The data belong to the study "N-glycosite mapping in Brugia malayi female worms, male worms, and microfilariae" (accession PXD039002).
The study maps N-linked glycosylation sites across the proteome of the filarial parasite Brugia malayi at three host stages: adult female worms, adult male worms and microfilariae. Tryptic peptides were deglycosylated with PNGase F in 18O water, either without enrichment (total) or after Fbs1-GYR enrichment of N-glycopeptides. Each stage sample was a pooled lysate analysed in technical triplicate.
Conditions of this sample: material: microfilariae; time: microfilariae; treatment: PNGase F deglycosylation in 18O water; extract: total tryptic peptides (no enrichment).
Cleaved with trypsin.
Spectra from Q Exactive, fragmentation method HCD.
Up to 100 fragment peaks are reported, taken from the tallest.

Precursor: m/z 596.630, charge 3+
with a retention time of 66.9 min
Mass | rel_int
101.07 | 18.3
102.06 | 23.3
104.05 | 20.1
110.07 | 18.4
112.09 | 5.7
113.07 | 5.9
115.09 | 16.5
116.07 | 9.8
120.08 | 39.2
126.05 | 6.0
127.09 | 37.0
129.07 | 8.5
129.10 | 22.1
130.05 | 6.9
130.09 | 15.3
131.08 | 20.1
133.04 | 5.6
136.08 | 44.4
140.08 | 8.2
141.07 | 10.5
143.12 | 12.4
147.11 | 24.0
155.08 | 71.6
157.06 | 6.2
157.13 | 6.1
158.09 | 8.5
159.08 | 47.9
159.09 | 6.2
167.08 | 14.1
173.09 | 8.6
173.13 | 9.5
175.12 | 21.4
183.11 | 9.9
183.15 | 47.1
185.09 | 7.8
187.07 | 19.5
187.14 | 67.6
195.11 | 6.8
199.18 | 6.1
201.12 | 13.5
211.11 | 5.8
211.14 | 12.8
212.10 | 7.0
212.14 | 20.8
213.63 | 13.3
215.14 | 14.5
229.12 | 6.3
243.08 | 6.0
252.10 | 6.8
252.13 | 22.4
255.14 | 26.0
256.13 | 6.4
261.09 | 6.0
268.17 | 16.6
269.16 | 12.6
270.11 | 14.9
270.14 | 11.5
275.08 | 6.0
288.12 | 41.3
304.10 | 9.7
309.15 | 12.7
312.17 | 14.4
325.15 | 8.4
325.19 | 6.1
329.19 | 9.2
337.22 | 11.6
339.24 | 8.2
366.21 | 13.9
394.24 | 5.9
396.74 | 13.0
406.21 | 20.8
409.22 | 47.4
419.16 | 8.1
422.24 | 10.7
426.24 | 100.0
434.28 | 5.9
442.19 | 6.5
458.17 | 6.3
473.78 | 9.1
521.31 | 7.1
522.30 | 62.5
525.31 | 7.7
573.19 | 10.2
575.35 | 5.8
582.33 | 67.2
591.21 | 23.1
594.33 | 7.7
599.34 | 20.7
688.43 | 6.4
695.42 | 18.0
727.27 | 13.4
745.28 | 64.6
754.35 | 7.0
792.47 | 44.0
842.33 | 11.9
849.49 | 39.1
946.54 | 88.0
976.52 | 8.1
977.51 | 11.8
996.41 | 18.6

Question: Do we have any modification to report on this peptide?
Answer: No modifications to list.

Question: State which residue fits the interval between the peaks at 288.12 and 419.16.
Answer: A difference of 131.04 is observed; it matches methionine (M), residue mass 131.04.

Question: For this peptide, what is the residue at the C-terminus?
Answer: It is arginine (R).

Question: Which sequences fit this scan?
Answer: TGEMGDPGPPGPIGVPGPR (0.99)

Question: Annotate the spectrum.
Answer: y4 426.24; y10 946.54; int PG 155.08; y6 582.33; b8 745.28; y11^2 522.30; b2 159.08; y4-NH3 409.22; int PI-CO 183.15; y8 792.47; b3 288.12; y9 849.49; int PG-CO 127.09; y2-NH3 255.14; Imm-E 102.06; b6 591.21; int PGP 252.13; y1 175.12; int PGPPG 406.21; y13^2 599.34; a2 131.08; Imm-M 104.05; int GE 187.07; b11 996.41; y7 695.42; int GPI 268.17; b3-H2O 270.11; y3-NH3 312.17; b8-H2O 727.27; y4^2 213.63; y8^2 396.74; int PI 211.14; int GPPG 309.15; b9 842.33; int PGPIG 422.24; b2-H2O 141.07; b6-H2O 573.19; int MGD 304.10; y3 329.19; y10^2 473.78; y1-NH3 158.09; b4 419.16; y5 525.31; int PGPIGV 521.31; int PP 195.11; b5-H2O 458.17; int GPIG 325.19; int EM 261.09; int EM-H2O 243.08; Imm-R-NH3 112.09

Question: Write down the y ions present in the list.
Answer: y1, y3, y4, y5, y6, y7, y8, y9, y10, y11 and y13.